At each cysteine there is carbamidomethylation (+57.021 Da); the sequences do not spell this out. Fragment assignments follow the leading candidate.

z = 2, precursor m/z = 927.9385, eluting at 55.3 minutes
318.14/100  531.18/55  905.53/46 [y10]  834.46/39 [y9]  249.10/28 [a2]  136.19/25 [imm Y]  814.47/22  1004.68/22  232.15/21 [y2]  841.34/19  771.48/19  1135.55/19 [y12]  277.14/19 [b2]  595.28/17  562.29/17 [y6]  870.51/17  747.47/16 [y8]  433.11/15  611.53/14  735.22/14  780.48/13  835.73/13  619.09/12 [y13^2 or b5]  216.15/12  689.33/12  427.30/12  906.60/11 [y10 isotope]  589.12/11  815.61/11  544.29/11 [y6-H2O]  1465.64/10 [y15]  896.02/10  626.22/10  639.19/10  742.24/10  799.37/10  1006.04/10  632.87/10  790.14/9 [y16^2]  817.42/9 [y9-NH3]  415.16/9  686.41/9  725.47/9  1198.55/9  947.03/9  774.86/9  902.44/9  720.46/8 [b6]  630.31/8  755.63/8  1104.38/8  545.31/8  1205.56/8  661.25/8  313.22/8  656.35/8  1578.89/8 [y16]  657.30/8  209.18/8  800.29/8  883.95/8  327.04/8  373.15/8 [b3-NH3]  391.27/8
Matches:
1. LYLNDTMVASGQSGADGR	0.99
PTMs: none | Formula: C76H123N23O29S | Calculated mass: 1853.8578 Da | Precursor mass error: +2.5 ppm | Intensity explained: 33% | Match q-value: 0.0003 | Order taken from the database: L1-Y2, N4-T6, M7-V8, G11-Q12, S13-D16, G17-R18

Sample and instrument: organism=Methylorubrum extorquens PA1. Sample details: strain: PA1; material: bacterial cells. The proteins had been digested by trypsin. Instrument and fragmentation method: Orbitrap Fusion, HCD. The fragment scans are low resolution (about ±0.5 m/z).